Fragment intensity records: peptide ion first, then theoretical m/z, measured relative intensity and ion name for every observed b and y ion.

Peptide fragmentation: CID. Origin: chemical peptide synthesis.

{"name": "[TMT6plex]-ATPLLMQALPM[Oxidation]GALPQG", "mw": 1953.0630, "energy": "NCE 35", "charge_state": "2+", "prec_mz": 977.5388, "peakList": {"301.207": [14, "b1"],"402.255": [2, "b2"],"414.235": [6, "y4"],"542.293": [1, "y6"],"612.392": [2, "b4"],"725.476": [5, "b5"],"786.381": [90, "y8"],"856.516": [7, "b6"],"899.466": [12, "y9"],"984.575": [2, "b7"],"1055.612": [13, "b8"],"1098.561": [5, "y11"],"1168.696": [100, "b9"],"1229.602": [3, "y12"],"1342.686": [1, "y13"],"1412.784": [2, "b11"],"1540.843": [8, "b13"],"1552.823": [1, "y15"],"1653.927": [53, "b14"]}}

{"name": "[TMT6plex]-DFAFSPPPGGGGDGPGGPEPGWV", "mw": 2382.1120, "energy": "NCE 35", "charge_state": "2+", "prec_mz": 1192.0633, "peakList": {"345.197": [2, "b1"],"458.240": [16, "y4"],"492.266": [6, "b2"],"563.303": [13, "b3"],"684.335": [5, "y6"],"710.371": [35, "b4"],"741.357": [5, "y7"],"797.403": [100, "b5"],"798.378": [29, "y8"],"894.456": [2, "b6"],"895.431": [10, "y9"],"952.452": [14, "y10"],"991.509": [1, "b7"],"1067.479": [3, "y11"],"1124.501": [15, "y12"],"1145.583": [3, "b9"],"1202.604": [3, "b10"],"1238.544": [3, "y14"],"1259.626": [5, "b11"],"1316.647": [3, "b12"],"1392.618": [1, "y16"],"1431.674": [13, "b13"],"1488.696": [9, "b14"],"1489.671": [9, "y17"],"1586.723": [62, "y18"],"1642.770": [5, "b16"],"1673.755": [16, "y19"],"1699.791": [8, "b17"],"1820.824": [2, "y20"],"1891.861": [1, "y21"],"1925.887": [26, "b19"]}}

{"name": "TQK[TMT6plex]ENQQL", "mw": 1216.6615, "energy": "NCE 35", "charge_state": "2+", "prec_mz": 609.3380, "peakList": {"230.114": [8, "b2"],"260.160": [10, "y2"],"358.711": [2, "b4^2+"],"388.219": [3, "y3"],"415.732": [3, "b5^2+"],"479.761": [20, "b6^2+"],"494.785": [3, "y6^2+"],"502.262": [8, "y4"],"543.791": [100, "b7^2+"],"558.814": [1, "y7^2+"],"587.371": [30, "b3"],"631.305": [4, "y5"],"716.414": [16, "b4"],"830.457": [16, "b5"],"958.516": [40, "b6"],"988.562": [18, "y6"]}}

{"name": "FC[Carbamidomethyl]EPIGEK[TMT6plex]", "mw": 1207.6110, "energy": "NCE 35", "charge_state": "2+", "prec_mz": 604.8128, "peakList": {"308.106": [19, "b2"],"338.216": [1, "y4^2+"],"376.276": [35, "y1"],"386.742": [9, "y5^2+"],"437.149": [38, "b3"],"451.263": [10, "y6^2+"],"505.318": [11, "y2"],"531.279": [7, "y7^2+"],"534.202": [4, "b4"],"562.340": [39, "y3"],"647.286": [12, "b5"],"675.424": [5, "y4"],"704.307": [5, "b6"],"772.477": [100, "y5"],"833.350": [15, "b7"],"901.519": [23, "y6"]}}

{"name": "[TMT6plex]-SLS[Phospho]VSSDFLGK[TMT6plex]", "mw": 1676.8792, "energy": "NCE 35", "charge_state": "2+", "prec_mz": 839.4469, "peakList": {"317.202": [10, "b1"],"376.276": [17, "y1"],"430.286": [17, "b2"],"433.297": [26, "y2"],"448.258": [2, "y6^2+"],"546.381": [12, "y3"],"597.285": [6, "b3"],"624.807": [1, "y9^2+"],"681.349": [2, "y10^2+"],"693.450": [100, "y4"],"696.353": [4, "b4"],"783.385": [17, "b5"],"808.477": [20, "y5"],"870.417": [2, "b6"],"895.509": [23, "y6"],"982.541": [67, "y7"],"985.444": [32, "b7"],"1081.609": [55, "y8"],"1132.512": [6, "b8"],"1245.597": [11, "b9"],"1248.607": [10, "y9"],"1302.618": [6, "b10"],"1361.692": [2, "y10"]}}

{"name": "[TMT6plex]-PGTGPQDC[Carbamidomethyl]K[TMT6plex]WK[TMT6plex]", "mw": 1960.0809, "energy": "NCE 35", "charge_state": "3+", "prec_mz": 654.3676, "peakList": {"376.276": [9, "y1"],"384.244": [2, "b2"],"460.310": [3, "y3^2+"],"485.292": [4, "b3"],"540.325": [100, "y4^2+"],"542.314": [8, "b4"],"562.355": [7, "y2"],"597.839": [4, "y5^2+"],"639.366": [9, "b5"],"700.374": [10, "b9^2+"],"710.395": [8, "y7^2+"],"738.905": [17, "y8^2+"],"767.425": [3, "b6"],"789.429": [8, "y9^2+"],"793.414": [9, "b10^2+"],"817.940": [7, "y10^2+"],"882.452": [42, "b7"],"919.613": [2, "y3"],"1042.483": [1, "b8"],"1079.644": [4, "y4"]}}

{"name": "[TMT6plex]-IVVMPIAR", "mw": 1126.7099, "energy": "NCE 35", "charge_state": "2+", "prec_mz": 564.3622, "peakList": {"175.119": [14, "y1"],"246.156": [1, "y2"],"343.254": [54, "b1"],"442.323": [35, "b2"],"456.293": [14, "y4"],"541.391": [43, "b3"],"587.333": [16, "y5"],"672.432": [80, "b4"],"686.402": [40, "y6"],"769.484": [6, "b5"],"785.470": [100, "y7"],"882.568": [27, "b6"],"953.606": [25, "b7"]}}

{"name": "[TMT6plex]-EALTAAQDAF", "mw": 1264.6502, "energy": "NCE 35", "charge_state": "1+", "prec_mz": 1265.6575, "peakList": {"359.213": [3, "b1"],"430.250": [9, "b2"],"543.334": [17, "b3"],"644.382": [22, "b4"],"715.419": [29, "b5"],"786.456": [31, "b6"],"914.514": [25, "b7"],"1029.541": [100, "b8"],"1100.578": [52, "b9"]}}

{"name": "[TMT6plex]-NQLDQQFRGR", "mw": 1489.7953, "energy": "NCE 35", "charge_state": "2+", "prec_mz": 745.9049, "peakList": {"232.140": [1, "y2"],"344.213": [3, "b1"],"396.217": [1, "y6^2+"],"472.272": [5, "b2"],"535.310": [1, "y4"],"574.302": [2, "y9^2+"],"585.356": [6, "b3"],"630.338": [4, "b8^2+"],"658.849": [9, "b9^2+"],"663.369": [2, "y5"],"700.383": [100, "b4"],"791.427": [59, "y6"],"828.441": [2, "b5"],"906.454": [3, "y7"],"956.500": [3, "b6"],"1019.538": [1, "y8"],"1103.568": [1, "b7"],"1259.669": [3, "b8"],"1316.691": [4, "b9"]}}

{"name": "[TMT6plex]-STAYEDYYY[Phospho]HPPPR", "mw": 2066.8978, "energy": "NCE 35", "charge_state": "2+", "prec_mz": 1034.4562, "peakList": {"317.202": [2, "b1"],"369.224": [6, "y3"],"418.250": [6, "b2"],"466.277": [60, "y4"],"489.287": [12, "b3"],"505.218": [1, "y7^2+"],"586.750": [1, "y8^2+"],"603.336": [14, "y5"],"644.263": [8, "y9^2+"],"652.350": [11, "b4"],"708.785": [1, "y10^2+"],"781.393": [20, "b5"],"790.316": [3, "y11^2+"],"801.821": [2, "b10^2+"],"825.835": [2, "y12^2+"],"846.366": [20, "y6"],"850.348": [2, "b11^2+"],"876.359": [3, "y13^2+"],"896.420": [100, "b6"],"898.874": [5, "b12^2+"],"947.400": [4, "b13^2+"],"1009.429": [13, "y7"],"1059.483": [12, "b7"],"1172.492": [83, "y8"],"1222.547": [12, "b8"],"1287.519": [15, "y9"],"1416.562": [4, "y10"],"1465.576": [17, "b9"],"1579.625": [9, "y11"],"1602.635": [45, "b10"],"1650.662": [4, "y12"],"1699.688": [2, "b11"],"1751.710": [5, "y13"],"1796.741": [2, "b12"],"1893.793": [2, "b13"]}}

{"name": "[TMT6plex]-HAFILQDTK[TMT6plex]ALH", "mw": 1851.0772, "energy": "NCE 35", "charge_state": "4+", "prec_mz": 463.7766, "peakList": {"156.077": [10, "y1"],"219.637": [3, "b2^2+"],"269.161": [3, "y2"],"293.171": [20, "b3^2+"],"340.198": [2, "y3"],"347.868": [2, "y7^3+"],"349.232": [18, "y4^2+"],"367.229": [9, "b1"],"399.755": [10, "y5^2+"],"406.255": [14, "b5^2+"],"423.257": [6, "y9^3+"],"438.266": [25, "b2"],"457.269": [18, "y6^2+"],"470.284": [5, "b6^2+"],"472.280": [2, "y10^3+"],"495.959": [1, "y11^3+"],"504.969": [13, "b9^3+"],"521.298": [26, "y7^2+"],"527.798": [17, "b7^2+"],"528.648": [28, "b10^3+"],"566.343": [5, "b11^3+"],"578.322": [100, "b8^2+"],"585.335": [31, "b3"],"634.382": [57, "y9^2+"],"697.456": [1, "y4"],"698.419": [20, "b4"],"707.916": [7, "y10^2+"],"756.951": [1, "b9^2+"],"792.469": [3, "b10^2+"],"811.503": [3, "b5"]}}

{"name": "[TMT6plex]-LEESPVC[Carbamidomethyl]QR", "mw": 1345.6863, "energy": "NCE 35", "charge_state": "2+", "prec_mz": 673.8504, "peakList": {"303.178": [5, "y2"],"343.254": [34, "b1"],"463.208": [9, "y3"],"472.297": [60, "b2"],"502.727": [1, "y8^2+"],"562.277": [4, "y4"],"601.339": [96, "b3"],"659.329": [47, "y5"],"688.371": [53, "b4"],"746.361": [100, "y6"],"785.424": [6, "b5"],"875.404": [55, "y7"],"884.493": [83, "b6"],"1004.447": [66, "y8"],"1044.523": [25, "b7"],"1172.582": [29, "b8"]}}